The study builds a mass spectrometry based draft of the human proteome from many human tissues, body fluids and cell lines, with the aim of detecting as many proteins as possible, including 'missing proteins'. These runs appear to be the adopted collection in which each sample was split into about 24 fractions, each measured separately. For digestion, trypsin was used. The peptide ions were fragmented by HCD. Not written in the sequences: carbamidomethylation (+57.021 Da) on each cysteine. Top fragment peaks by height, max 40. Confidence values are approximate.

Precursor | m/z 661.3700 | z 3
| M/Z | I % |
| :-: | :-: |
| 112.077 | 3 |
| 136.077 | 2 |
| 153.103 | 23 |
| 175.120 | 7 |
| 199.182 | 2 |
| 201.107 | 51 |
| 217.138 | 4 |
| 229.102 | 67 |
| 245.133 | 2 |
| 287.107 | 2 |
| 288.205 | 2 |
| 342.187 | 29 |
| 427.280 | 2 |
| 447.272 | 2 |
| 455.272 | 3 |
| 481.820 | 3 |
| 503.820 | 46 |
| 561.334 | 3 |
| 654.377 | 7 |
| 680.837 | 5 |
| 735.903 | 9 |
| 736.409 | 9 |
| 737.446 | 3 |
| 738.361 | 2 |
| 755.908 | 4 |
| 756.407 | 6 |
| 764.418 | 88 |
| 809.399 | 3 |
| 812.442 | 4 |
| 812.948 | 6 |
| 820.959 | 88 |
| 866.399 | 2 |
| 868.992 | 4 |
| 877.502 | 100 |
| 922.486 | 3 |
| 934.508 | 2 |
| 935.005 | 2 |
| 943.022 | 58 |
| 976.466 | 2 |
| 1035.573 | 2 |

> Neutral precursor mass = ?
1981.088 Da, obtained as 3 × (m/z − 1.00728).

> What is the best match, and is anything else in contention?
- PMILGYWDIRGLAHAIR | almost certain

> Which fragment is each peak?
877.502 [y15++]; 764.418 [y13++]; 820.959 [y14++]; 229.102 [b2]; 943.022 [y16++]; 201.107 [a2]; 503.820 [y9++]; 342.187 [b3]; 736.409 [y12++ M+1]; 735.903 [y12++]; 175.120 [y1]; 654.377 [y11++]; 756.407 [y13-NH3++ M+1]; 755.908 [y13-NH3++]; 217.138 [MI-CO internal]; 868.992 [y15-NH3++]; 455.272 [b4]; 737.446 [y7]; 561.334 [y10++]; 935.005 [y16-NH3++ M+1]; 245.133 [MI internal]; 976.466 [b8]; 136.077 [immonium Y]; 934.508 [y16-NH3++]; 288.205 [y2]

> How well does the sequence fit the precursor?
The m/z calculates to 661.3646, so the error is +8.1 ppm.

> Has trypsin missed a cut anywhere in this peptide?
After R10; 1 in total.